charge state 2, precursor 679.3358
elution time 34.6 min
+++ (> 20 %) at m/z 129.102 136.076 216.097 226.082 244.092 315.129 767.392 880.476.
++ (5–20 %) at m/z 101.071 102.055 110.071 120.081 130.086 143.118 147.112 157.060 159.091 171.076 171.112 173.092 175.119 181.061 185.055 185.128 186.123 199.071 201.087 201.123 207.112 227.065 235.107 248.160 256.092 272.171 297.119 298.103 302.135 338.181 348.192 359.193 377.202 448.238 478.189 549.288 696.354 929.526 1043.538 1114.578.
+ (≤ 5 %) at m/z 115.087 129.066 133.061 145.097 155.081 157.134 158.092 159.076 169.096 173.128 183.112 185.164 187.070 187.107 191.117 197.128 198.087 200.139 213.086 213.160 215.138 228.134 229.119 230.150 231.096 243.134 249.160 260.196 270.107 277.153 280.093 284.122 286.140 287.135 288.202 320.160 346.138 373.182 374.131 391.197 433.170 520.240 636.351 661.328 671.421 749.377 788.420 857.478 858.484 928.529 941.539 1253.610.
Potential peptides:
1. NEAYLAFTAETK (prob. 99%)
Chemical formula: C61H92N14O21
Theoretical neutral mass: 1356.6561 Da
Precursor mass error: +0.7 ppm
Share of listed intensity explained: 71%
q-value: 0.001
Protein: Cilia- and flagella-associated protein 206 (PCOR1329_LOCUS70294, A0ABN9WWD7)
Observed mass: 1356.657 Da
Peak labels: 244.092 -> b2 | 315.129 -> b3 | 216.097 -> a2 | 136.076 -> Imm-Y | 767.392 -> y7 | 226.082 -> b2-H2O | 880.476 -> y8 | 129.102 -> y1-H2O | 120.081 -> Imm-F | 696.354 -> y6 | 248.160 -> y2 | 102.055 -> Imm-E | 1043.538 -> y9 | 147.112 -> y1 | 549.288 -> y5 | 298.103 -> b3-NH3 | 1114.578 -> y10 | 448.238 -> y4 | 227.065 -> b2-NH3 | 130.086 -> y1-NH3 | 359.193 -> y3-H2O | 297.119 -> b3-H2O | 302.135 -> TAE internal | 377.202 -> y3 | 201.087 -> EA internal | 173.092 -> TA internal | 348.192 -> AYL internal | 235.107 -> AY internal | 478.189 -> b4 | 207.112 -> AY-CO internal | 185.128 -> LA internal | 249.160 -> YL-CO internal | 157.134 -> LA-CO internal | 320.160 -> AFT internal | 287.135 -> a3 | 277.153 -> YL internal | 231.096 -> ET internal | 155.081 -> TA-H2O internal | 230.150 -> y2-H2O | 213.086 -> ET-H2O internal | 145.097 -> TA-CO internal | 391.197 -> AFTA internal | 749.377 -> y7-H2O | 284.122 -> TAE-H2O internal

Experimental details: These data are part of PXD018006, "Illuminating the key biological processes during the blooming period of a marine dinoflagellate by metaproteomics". The sample was sourced from Prorocentrum donghaiense. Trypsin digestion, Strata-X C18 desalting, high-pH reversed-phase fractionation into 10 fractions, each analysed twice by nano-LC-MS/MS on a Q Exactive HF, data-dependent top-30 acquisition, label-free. Conditions of this sample: material: cells (field phytoplankton); setting: coastal sea, dinoflagellate bloom area; extract: tryptic peptides, high-pH reversed-phase fraction. The proteins had been digested by trypsin. The peptide ions were fragmented by HCD; the mass spectrometer was Q Exactive HF.